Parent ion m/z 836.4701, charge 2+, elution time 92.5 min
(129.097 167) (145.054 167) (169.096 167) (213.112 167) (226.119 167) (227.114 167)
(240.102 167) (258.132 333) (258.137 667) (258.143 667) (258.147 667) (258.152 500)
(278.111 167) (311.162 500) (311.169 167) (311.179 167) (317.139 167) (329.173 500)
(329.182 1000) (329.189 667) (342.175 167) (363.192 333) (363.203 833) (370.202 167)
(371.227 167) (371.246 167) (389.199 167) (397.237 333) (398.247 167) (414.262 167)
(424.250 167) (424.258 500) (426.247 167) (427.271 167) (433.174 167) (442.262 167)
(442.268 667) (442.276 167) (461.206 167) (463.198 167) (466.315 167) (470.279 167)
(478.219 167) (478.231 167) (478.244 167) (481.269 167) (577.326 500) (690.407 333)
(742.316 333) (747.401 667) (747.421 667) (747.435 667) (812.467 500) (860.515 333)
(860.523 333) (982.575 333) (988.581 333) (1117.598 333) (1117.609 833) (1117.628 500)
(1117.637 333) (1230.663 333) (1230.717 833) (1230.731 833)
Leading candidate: SAVAILEQLGLVDTSR (99%)
Calculated mass: 1670.9203 Da
Share of listed intensity explained: 28%
Bond coverage: 9 of 15
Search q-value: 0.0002
Species: Chlamydomonas reinhardtii
Precursor neutral mass: 1670.926 Da
Residues whose order the peaks leave open: S1-V3, E7-Q8, L11-V12, T14-R16
Peak identities:
363.203	y3
478.231	y4
747.401	y7
1117.598	y10
1230.663	y11
258.147	b3
329.182	b4
442.268	b5
812.467	b8
982.575	b10
461.206	y4-NH3
311.169	b4-H2O
424.258	b5-H2O

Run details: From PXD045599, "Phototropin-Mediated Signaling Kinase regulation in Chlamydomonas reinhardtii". Material from Chlamydomonas reinhardtii was analysed. Enzyme: trypsin. The experiment used TripleTOF 5600 as its mass spectrometer.